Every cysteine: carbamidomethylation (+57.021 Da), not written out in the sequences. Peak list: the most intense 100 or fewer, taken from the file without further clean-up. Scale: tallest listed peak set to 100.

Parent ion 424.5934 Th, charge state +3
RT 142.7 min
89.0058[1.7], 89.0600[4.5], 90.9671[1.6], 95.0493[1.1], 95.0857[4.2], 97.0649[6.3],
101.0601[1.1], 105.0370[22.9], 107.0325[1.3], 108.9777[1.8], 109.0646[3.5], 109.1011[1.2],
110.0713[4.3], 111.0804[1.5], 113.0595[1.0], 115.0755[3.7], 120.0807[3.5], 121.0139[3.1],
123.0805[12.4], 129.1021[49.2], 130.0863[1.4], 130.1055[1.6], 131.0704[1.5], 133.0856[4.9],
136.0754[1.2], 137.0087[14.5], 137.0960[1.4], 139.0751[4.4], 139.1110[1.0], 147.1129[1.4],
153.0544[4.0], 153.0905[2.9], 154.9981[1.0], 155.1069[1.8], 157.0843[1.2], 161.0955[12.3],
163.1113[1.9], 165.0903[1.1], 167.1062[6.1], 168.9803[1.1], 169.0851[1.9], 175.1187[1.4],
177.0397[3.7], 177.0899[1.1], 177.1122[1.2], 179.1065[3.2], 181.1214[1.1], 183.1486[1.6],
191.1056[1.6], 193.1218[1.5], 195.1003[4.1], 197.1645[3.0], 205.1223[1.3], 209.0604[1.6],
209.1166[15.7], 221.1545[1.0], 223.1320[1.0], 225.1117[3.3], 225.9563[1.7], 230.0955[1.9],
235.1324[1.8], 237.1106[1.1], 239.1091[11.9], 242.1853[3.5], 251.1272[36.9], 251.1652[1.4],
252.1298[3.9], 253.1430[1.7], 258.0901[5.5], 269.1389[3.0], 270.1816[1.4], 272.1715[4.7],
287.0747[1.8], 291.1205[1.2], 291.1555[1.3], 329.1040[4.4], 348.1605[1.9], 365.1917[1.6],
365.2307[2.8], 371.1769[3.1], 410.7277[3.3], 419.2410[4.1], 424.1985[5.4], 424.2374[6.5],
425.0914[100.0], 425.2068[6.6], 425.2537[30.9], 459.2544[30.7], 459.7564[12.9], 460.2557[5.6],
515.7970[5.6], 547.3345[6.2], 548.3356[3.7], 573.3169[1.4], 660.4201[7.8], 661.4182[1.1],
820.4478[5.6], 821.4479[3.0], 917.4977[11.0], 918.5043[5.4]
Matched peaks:
175.1187  y1 +R
272.1715  y2 +P
419.2410  y3 +F
547.3345  y4 +K
660.4201  y5 +I
820.4478  y6 +C
410.7277  y6^2
917.4977  y7 +P
459.2544  y7^2
515.7970  y8^2 +I
242.1853  b2 +LK
371.1769  internal IPC
120.0807  Imm-F
459.7564  y7^2 iso1
460.2557  y7^2 iso2
548.3356  y4 iso1
661.4182  y5 iso1
821.4479  y6 iso1
918.5043  y7 iso1
Peptide: LKIPCIKFPR (99%)
PTMs: only the fixed ones
Share of listed intensity explained: 20%
Residues whose order the peaks leave open: L1-K2

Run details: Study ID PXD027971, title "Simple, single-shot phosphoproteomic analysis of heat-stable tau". Species in the dataset: Macaca mulatta and Rattus norvegicus. Enzymatic digestion was performed using trypsin. The mass spectrometer was Q Exactive.